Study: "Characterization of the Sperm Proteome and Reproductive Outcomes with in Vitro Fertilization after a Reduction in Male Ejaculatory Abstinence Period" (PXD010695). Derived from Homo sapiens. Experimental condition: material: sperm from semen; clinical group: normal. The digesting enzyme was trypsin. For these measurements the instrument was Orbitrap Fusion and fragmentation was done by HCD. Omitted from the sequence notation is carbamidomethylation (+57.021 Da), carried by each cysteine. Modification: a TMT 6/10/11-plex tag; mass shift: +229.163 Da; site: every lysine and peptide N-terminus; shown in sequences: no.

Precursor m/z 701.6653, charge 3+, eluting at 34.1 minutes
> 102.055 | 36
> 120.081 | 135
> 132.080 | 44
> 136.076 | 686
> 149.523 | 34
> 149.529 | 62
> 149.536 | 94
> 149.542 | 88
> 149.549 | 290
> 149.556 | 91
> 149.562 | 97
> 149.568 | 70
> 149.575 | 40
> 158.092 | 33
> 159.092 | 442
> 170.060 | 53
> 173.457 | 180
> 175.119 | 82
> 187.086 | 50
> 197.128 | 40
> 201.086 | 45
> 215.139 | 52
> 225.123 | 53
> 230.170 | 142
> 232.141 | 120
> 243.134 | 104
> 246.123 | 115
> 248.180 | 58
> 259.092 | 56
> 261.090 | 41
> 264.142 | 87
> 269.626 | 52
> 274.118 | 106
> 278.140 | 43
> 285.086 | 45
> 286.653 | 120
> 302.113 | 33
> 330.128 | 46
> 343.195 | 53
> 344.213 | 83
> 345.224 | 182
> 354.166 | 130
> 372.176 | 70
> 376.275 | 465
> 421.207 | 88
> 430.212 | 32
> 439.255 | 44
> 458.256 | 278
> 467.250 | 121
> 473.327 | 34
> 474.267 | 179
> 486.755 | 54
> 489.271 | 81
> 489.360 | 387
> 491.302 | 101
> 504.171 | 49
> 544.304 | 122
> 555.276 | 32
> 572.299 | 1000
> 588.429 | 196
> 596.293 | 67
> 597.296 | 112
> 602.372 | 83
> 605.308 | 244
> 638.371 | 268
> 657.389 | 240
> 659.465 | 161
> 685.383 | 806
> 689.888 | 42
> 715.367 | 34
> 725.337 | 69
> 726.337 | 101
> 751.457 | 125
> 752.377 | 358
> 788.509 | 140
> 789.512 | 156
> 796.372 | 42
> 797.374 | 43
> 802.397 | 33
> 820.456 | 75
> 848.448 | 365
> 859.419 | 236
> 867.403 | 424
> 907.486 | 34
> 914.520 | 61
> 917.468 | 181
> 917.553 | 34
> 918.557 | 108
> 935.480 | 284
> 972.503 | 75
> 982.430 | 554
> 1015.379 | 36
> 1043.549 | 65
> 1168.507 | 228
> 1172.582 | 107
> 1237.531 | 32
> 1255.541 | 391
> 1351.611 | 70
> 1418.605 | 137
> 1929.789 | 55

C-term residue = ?
R = arginine.

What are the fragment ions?
175.119 y1; 232.141 y2; 345.224 y3; 474.267 y4; 605.308 y5; 752.377 y6; 867.403 y7; 982.430 y8; 1168.507 y9; 1255.541 y10; 1418.605 y11; 344.213 b1; 458.256 b2; 572.299 b3; 685.383 b4; 848.448 b5; 935.480 b6; 1351.611 b9; 158.092 y1-NH3; 1237.531 y10-H2O; 555.276 b3-NH3; 917.468 b6-H2O; 544.304 a3; 657.389 a4; 820.456 a5; 907.486 a6; 215.139 int(EL-CO); 225.123 int(EL-H2O); 243.134 int(EL); 246.123 int(SW-CO); 261.090 int(ME); 274.118 int(SW); 302.113 int(WD); 504.171 int(SWDD); 102.055 imm E; 120.081 imm F; 136.076 imm Y; 159.092 imm W; 230.170 cleaved tag

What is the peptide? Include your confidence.
#1 NNNLYSWDDFMELGR [almost certain]

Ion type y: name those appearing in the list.
y1, y2, y3, y4, y5, y6, y7, y8, y9, y10 and y11.

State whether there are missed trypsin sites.
Missed cleavages: none.